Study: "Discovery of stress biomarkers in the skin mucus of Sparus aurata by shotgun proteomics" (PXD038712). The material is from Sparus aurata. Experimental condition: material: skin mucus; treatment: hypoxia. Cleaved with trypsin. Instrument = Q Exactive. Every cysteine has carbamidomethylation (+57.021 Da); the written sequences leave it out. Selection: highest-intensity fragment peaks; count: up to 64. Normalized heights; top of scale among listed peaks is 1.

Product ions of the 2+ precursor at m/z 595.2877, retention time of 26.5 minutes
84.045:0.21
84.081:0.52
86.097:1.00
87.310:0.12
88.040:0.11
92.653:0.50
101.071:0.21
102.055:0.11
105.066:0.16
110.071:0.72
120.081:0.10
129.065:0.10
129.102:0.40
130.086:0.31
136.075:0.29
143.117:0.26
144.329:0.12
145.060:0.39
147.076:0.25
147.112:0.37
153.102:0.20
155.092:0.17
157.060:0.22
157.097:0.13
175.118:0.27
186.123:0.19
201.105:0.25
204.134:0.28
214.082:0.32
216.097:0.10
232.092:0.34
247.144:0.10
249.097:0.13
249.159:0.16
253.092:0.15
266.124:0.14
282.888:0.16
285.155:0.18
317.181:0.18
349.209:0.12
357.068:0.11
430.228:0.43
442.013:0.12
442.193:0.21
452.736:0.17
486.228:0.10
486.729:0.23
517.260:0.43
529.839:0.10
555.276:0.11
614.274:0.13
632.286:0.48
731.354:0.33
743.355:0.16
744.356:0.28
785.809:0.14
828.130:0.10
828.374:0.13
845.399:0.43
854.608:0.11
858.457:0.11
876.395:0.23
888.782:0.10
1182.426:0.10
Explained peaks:
| m/z | ion |
|---|---|
| 147.112 | y1+ +K |
| 204.134 | y2+ +G |
| 430.228 | y4+ +PE |
| 517.260 | y5+ +S |
| 632.286 | y6+ +D |
| 731.354 | y7+ +V |
| 845.399 | y8+ +N |
| 232.092 | b3+ +SSG |
| 129.102 | y1-H2O+ |
| 130.086 | y1-NH3+ |
| 186.123 | y2-H2O+ |
| 614.274 | y6-H2O+ |
| 828.374 | y8-NH3+ |
| 157.060 | b2-H2O+ |
| 214.082 | b3-H2O+ |
| 442.193 | b5-NH3+ |
| 147.076 | a2+ |
| 285.155 | int. GLN |
| 84.045 | imm E-H2O |
| 84.081 | imm K-NH3 |
| 86.097 | imm L/I |
| 88.040 | imm D |
| 102.055 | imm E |
Call: SSGLNVDSPEGK
Estimated probability: 99%
Precursor error: -1.2 ppm | Matched intensity: 50% | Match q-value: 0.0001